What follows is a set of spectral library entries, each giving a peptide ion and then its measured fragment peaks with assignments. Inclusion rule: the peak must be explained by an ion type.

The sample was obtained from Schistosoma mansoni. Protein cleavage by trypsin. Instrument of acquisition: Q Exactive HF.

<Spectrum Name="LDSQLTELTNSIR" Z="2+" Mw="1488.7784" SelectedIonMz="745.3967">
<moz>175.118 201.123 229.117 315.166 375.234 426.198 590.325 703.408 832.453 933.499 1046.584</moz>
<rel_int>0.231 0.217 0.198 0.074 0.068 0.075 0.122 0.247 0.543 1.000 0.646</rel_int>
<ann>"y1+" "a2+" "b2+" "int. NSI" "y3+" "b4-H2O+" "y5+" "y6+" "y7+" "y8+" "y9+"</ann>
</Spectrum>
Estimated probability: 0.99

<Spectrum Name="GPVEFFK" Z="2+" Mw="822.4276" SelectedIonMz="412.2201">
<moz>70.065 72.081 84.081 102.055 120.081 127.086 129.102 130.086 147.112 155.081 169.133 197.128 201.123 226.154 229.118 236.139 249.122 254.149 267.148 276.169 277.117 294.181 295.143 326.170 376.185 441.248 552.279 570.291 669.358 766.410</moz>
<rel_int>1.000 0.274 0.304 0.020 0.395 0.926 0.300 0.217 0.429 0.693 0.197 0.039 0.133 0.098 0.210 0.023 0.078 0.020 0.087 0.073 0.089 0.473 0.021 0.033 0.132 0.308 0.218 0.426 0.506 0.204</rel_int>
<ann>"immonium P" "immonium V" "immonium K-NH3" "immonium E" "immonium F" "a2+" "y1-H2O+" "y1-NH3+" "y1+" "b2+" "int. PV-CO" "int. PV" "int. VE-CO" "a3+" "int. VE" "b3-H2O+" "int. EF-CO" "b3+" "int. FF-CO" "y2-H2O+" "int. EF" "y2+" "int. FF" "int. PVE" "int. VEF" "y3+" "y4-H2O+" "y4+" "y5+" "y6+"</ann>
</Spectrum>
Estimated probability: 0.99

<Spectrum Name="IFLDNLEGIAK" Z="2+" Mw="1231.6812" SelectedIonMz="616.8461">
<moz>129.102 201.123 233.165 261.159 388.255 517.297 744.425 859.452 972.534 1119.605</moz>
<rel_int>0.573 0.124 0.819 0.255 0.155 0.060 0.201 0.868 1.000 0.256</rel_int>
<ann>"y1-H2O+" "y2-NH3+" "a2+" "b2+" "y4+" "y5+" "y7+" "y8+" "y9+" "y10+"</ann>
</Spectrum>
Estimated probability: 0.99

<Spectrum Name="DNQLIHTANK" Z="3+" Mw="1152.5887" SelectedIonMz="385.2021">
<moz>74.060 84.045 84.081 86.097 87.055 88.040 101.071 110.071 129.102 130.086 147.113 230.077 276.649 285.653 333.189 342.195 356.192 433.240 570.300</moz>
<rel_int>0.082 0.152 0.274 1.000 0.039 0.216 0.113 0.230 0.241 0.093 0.032 0.029 0.034 0.037 0.029 0.063 0.056 0.117 0.060</rel_int>
<ann>"y1++" "immonium Q-NH3" "immonium K-NH3" "immonium L/I" "immonium N" "a1+" "immonium Q" "immonium H" "y1-H2O+" "y1-NH3+" "y1+" "b2+" "y5-H2O++" "y5++" "y6-H2O++" "y6++" "int. NQL" "y4+" "y5+"</ann>
</Spectrum>
Estimated probability: 0.95